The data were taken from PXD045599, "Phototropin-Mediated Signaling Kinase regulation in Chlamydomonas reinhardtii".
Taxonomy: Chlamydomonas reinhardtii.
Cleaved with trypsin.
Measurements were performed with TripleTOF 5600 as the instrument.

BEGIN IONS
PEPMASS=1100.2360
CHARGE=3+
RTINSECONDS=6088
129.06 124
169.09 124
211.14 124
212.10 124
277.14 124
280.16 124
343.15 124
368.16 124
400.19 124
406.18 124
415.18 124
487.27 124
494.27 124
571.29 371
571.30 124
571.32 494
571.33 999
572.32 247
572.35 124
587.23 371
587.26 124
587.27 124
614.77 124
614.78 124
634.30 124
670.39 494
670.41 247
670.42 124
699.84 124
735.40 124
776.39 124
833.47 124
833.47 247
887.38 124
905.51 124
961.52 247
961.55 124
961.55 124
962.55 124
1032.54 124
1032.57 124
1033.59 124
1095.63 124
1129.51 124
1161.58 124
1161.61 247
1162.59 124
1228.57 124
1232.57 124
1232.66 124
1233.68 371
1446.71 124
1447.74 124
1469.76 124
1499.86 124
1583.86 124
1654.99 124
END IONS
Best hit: M(+15.99)AGPDVGDQLEVLGALAGAADVAEAGAYVPLADR [highly likely]
Bonds covered: 9 of 33
Protein's organism: Chlamydomonas reinhardtii
Peaks accounted for: 571.32 (y5) | 587.26 (b6) | 670.39 (y6) | 833.47 (y7) | 961.52 (y9) | 1032.54 (y10) | 1161.58 (y11) | 1162.59 (y11+i) | 1228.57 (b12) | 1446.71 (y14)